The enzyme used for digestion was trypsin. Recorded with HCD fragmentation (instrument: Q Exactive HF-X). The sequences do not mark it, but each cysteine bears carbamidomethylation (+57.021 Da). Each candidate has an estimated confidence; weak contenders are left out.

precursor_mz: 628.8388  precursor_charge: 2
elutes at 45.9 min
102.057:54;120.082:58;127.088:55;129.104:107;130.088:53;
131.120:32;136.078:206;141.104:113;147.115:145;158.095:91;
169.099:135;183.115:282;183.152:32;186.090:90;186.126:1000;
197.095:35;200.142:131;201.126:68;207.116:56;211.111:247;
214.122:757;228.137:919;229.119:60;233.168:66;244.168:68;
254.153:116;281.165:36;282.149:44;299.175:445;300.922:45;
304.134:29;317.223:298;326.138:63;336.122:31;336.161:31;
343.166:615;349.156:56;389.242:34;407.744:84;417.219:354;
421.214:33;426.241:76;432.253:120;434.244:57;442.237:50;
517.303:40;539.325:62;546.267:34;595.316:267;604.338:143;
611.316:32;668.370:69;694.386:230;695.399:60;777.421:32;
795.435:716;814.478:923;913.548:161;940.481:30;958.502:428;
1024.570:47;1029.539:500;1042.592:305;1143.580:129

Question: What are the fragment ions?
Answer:
mz,ion
147.115,y1
317.223,y3
432.253,y4
595.316,y5
694.386,y6
795.435,y7
958.502,y8
1029.539,y9
1143.580,y10
228.137,b2
299.175,b3
129.104,y1-H2O
130.088,y1-NH3
777.421,y7-H2O
940.481,y8-H2O
211.111,b2-NH3
281.165,b3-H2O
282.149,b3-NH3
546.267,b5-NH3
200.142,a2
158.095,internal NA-CO
183.115,internal TV-H2O
186.090,internal NA
201.126,internal TV
336.122,internal YDG
336.161,internal AYT
349.156,internal NAY
136.078,imm Y

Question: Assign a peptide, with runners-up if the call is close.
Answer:
  LNAYTVYDGIK - confident, 99%

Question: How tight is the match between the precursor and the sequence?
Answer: Calculated m/z 628.8297 implies an error of +14.5 ppm.

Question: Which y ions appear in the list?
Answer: y1, y3, y4, y5, y6, y7, y8, y9 and y10.

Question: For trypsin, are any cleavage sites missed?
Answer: Missed sites: 0.